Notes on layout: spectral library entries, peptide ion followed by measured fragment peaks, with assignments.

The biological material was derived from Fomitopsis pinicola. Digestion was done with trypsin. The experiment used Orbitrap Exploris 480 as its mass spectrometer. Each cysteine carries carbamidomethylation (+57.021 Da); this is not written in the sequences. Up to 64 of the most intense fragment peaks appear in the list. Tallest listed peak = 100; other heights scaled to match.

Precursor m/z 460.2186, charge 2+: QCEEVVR
129.07  28
129.10  69
130.09  90
147.11  100
157.13  17
158.09  6 <y1-NH3>
175.12  38 <y1>
187.14  9
203.11  5
216.13  7
226.53  24
226.57  32
227.10  6
234.14  16
241.08  5
243.09  6
244.08  16
246.16  47
257.17  5
260.20  13
272.07  15 <b2-NH3>
274.19  16 <y2>
315.68  7
361.19  7
361.24  11
373.17  6
373.26  18 <y3>
391.63  5
401.11  10 <b3-NH3>
451.21  47 <precursor-H2O++>
484.29  9 <y4-H2O>
502.30  18 <y4>
557.30  60
613.33  17 <y5-H2O>
614.33  21
631.34  47 <y5>
640.34  22
641.34  9
658.35  74
700.41  6
727.42  8
743.44  32
753.42  6
771.43  24
789.46  7
791.36  11 <y6>
ID confidence: 0.99

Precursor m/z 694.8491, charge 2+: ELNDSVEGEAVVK
120.08  35
129.07  69
129.10  23 <y1-H2O>
147.08  29
147.11  17 <y1>
175.12  30
197.13  21
212.10  18
215.14  42 <a2>
223.07  14
225.12  13 <b2-H2O>
226.53  59
226.56  100
240.10  70
243.13  12 <b2>
258.11  21
327.13  16
339.17  17 <b3-H2O>
378.14  14
424.15  14
442.16  17
538.26  27
539.27  15
602.35  25 <y6>
630.32  15 <y12++>
652.30  32
653.32  24
731.39  26 <y7>
746.31  12
763.34  21
764.32  12
780.37  32
781.37  38
830.46  23 <y8>
917.49  18 <y9>
927.43  35
1032.53  11 <y10>
1033.52  14
1042.45  20
1043.46  21
1129.48  57
1130.50  93
1131.51  41
ID confidence: 0.99

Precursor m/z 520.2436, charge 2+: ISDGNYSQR
129.10  14
130.09  3
136.08  5 <Y immonium>
147.11  6
149.04  36
150.05  8
151.04  4
151.33  3
159.94  4
167.06  38
168.06  12
173.13  7 <a2>
175.12  9 <y1>
180.72  3
183.11  7 <b2-H2O>
195.09  4
201.12  13 <b2>
221.09  7
223.06  14
225.04  5
226.53  11
226.56  27
239.10  7
240.10  8
244.17  11
281.05  26
283.05  8
299.06  100
301.06  31
327.97  4
344.98  20
345.98  22
359.03  9
360.03  13
361.03  6
373.18  4 <y3-NH3>
374.73  3
390.21  5 <y3>
415.04  10
416.04  22
511.26  4
553.27  6 <y4>
724.33  24 <y6>
811.40  5
839.36  23 <y7>
910.41  4
926.40  40 <y8>
ID confidence: 0.99